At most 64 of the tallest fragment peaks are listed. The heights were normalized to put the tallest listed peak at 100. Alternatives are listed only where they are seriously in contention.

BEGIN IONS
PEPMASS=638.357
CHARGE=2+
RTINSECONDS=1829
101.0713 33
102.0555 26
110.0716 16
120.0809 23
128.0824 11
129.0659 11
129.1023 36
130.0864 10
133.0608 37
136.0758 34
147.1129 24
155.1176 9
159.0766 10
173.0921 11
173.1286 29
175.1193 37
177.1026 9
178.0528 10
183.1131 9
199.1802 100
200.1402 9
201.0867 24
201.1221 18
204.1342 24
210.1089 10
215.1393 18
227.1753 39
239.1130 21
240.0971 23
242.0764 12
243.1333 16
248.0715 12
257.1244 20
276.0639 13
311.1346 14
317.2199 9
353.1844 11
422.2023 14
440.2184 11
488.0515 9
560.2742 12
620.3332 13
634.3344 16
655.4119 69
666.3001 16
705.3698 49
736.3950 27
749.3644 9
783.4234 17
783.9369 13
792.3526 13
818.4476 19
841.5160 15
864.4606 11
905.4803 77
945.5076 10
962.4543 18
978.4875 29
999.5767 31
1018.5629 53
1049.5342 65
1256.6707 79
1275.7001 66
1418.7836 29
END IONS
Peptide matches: {"LIANQFNSAIGK": "50%", "LIANQFNSALGK": "50%"}
Leucine and isoleucine cannot be told apart here.
Measured neutral mass: 1274.699 Da
Peak assignments (top candidate): 101.0713 (imm. Q), 120.0809 (imm. F), 129.1023 (y1-H2O), 130.0864 (y1-NH3), 147.1129 (y1), 199.1802 (a2), 204.1342 (y2), 227.1753 (b2), 317.2199 (y3), 736.3950 (y7), 783.4234 (b7-H2O), 864.4606 (y8), 978.4875 (y9), 1049.5342 (y10), 1275.7001 (precursor)

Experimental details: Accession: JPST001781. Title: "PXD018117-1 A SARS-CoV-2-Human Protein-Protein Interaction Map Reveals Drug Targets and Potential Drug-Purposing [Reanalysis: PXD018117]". Affinity-purification mass spectrometry was used to map physical interactions between 26 SARS-CoV-2 proteins, used as baits, and human host proteins in cultured human cells, to find druggable host factors. Tagged SARS-CoV-2 proteins expressed in human cells, affinity purified with interacting host proteins, digested and analysed by LC-MS/MS on a Q Exactive Plus; results processed with MaxQuant. Proteolytic enzyme: trypsin. Measurements were performed with Q Exactive Plus as the instrument.